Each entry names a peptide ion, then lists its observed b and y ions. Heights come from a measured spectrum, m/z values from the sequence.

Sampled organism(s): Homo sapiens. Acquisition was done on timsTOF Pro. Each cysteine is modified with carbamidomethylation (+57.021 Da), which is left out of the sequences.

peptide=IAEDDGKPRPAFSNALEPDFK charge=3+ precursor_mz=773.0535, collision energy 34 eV
314.171: 26 "b(3)"
409.208: 39 "y(3)"
506.261: 39 "y(4)"
635.304: 48 "y(5)"
649.330: 82 "b(12)²⁺"
692.846: 40 "b(13)²⁺"
746.383: 63 "y(13)²⁺"
748.388: 40 "y(6)"
749.868: 46 "b(14)²⁺"
785.386: 100 "b(15)²⁺"
794.910: 70 "y(14)²⁺"
819.425: 33 "y(7)"
841.928: 33 "b(16)²⁺"
858.957: 47 "y(15)²⁺"
887.468: 31 "y(16)²⁺"
906.450: 95 "b(17)²⁺"
944.981: 25 "y(17)²⁺"
1002.495: 48 "y(18)²⁺"
1067.016: 58 "y(19)²⁺"
1102.535: 53 "y(20)²⁺"
1498.729: 33 "b(14)"

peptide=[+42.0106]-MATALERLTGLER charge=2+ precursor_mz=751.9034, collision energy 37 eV
304.162: 45 "y(2)"
417.246: 33 "y(3)"
474.267: 100 "y(4)"
530.264: 27 "b(5)"
659.307: 54 "b(6)"
815.408: 33 "b(7)"
844.500: 76 "y(7)"
1029.540: 36 "b(9)"
1086.561: 24 "b(10)"

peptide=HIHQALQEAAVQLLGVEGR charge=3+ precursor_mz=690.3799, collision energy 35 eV
251.150: 27 "b(2)"
361.183: 34 "y(3)"
414.727: 32 "b(7)²⁺"
460.251: 18 "y(4)"
479.249: 51 "b(8)²⁺"
514.767: 99 "b(9)²⁺"
516.268: 44 "b(4)"
517.273: 100 "y(5)"
550.286: 44 "b(10)²⁺"
587.305: 27 "b(5)"
599.820: 38 "b(11)²⁺"
630.357: 25 "y(6)"
700.389: 19 "b(6)"
720.391: 58 "b(13)²⁺"
743.441: 45 "y(7)"
805.444: 26 "b(15)²⁺"
828.448: 22 "b(7)"
871.500: 48 "y(8)"
957.490: 24 "b(8)"
970.568: 42 "y(9)"
1028.527: 23 "b(9)"
1041.605: 19 "y(10)"
1099.564: 23 "b(10)"
1198.633: 24 "b(11)"
1241.685: 13 "y(12)"
1326.691: 23 "b(12)"
1369.743: 8 "y(13)"

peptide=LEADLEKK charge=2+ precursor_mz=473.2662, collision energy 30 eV
243.134: 73 "b(2)"
275.208: 29 "y(2)"
404.250: 30 "y(3)"
429.198: 22 "b(4)"
517.334: 37 "y(4)"
632.361: 30 "y(5)"
703.398: 93 "y(6)"
799.420: 27 "b(7)"
832.441: 100 "y(7)"